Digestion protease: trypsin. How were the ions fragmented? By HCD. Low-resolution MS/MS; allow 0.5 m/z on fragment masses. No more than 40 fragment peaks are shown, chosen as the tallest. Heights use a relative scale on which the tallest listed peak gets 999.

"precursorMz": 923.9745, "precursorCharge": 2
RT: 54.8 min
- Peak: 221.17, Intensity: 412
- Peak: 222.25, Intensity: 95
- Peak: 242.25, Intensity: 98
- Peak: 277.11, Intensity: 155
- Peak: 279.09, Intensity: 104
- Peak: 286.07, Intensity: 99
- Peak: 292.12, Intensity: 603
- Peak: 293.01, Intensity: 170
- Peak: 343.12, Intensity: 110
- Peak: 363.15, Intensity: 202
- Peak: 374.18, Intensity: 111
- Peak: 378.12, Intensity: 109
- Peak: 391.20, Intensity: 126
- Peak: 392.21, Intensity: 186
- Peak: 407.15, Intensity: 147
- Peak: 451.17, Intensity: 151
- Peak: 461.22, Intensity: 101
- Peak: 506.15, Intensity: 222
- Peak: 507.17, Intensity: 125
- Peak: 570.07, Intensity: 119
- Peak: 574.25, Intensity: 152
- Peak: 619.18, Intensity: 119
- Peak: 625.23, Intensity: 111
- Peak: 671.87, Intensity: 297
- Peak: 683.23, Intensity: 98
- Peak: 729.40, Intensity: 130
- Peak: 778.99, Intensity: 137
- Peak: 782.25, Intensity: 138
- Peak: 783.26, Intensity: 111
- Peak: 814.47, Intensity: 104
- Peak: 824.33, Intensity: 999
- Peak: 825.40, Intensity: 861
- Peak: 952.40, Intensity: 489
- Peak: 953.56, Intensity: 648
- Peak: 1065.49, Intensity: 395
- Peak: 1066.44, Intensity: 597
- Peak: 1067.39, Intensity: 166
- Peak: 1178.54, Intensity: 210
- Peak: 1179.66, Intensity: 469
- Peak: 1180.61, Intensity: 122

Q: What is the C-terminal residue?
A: R = arginine.

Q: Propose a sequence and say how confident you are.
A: YGAVDYLIKPFEFER (confidence 99%)

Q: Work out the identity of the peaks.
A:
- y6, 824.33
- b3, 292.12
- y7, 952.40
- b2, 221.17
- y8, 1065.49
- b5, 506.15
- y9, 1178.54
- a4, 363.15
- y3, 451.17
- b7, 782.25
- b4, 391.20
- y2-H2O, 286.07

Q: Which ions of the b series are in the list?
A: b2, b3, b4, b5 and b7.

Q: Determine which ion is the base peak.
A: The peak at m/z 824.33 is assigned to y6, which represents the last 6 residues (PFEFER), charge 1+.

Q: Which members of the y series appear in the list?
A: y3, y6, y7, y8 and y9.